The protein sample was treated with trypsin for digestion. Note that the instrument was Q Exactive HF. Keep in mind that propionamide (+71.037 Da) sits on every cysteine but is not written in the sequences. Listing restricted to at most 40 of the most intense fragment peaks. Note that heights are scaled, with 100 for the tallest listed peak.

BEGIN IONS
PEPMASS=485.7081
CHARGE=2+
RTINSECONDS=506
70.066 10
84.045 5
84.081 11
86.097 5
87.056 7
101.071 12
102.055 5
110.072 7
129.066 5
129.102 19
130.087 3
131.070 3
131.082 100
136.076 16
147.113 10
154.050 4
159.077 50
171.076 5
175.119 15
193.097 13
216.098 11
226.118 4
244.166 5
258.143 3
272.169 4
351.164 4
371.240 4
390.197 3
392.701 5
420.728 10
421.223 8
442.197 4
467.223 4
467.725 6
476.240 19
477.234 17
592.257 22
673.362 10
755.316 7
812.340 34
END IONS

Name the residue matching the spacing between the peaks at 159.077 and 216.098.
Delta = 57.021; match: glycine (G) (residue mass 57.021).

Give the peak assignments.
y(1) at 147.113, y(3) at 390.197, y(4) at 477.234, y(5) at 592.257, y(6) at 755.316, y(7) at 812.340, y(8)++ at 442.197, b(2) at 159.077, b(3) at 216.098, y(1)-H2O at 129.102, y(1)-NH3 at 130.087, y(2)-H2O at 258.143, a(2) at 131.082, int AG-CO at 101.071, int AG at 129.066, imm E-H2O at 84.045, imm K-NH3 at 84.081, imm N at 87.056, imm E at 102.055, imm Y at 136.076

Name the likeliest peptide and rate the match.
SAGYDSNEK (very strong)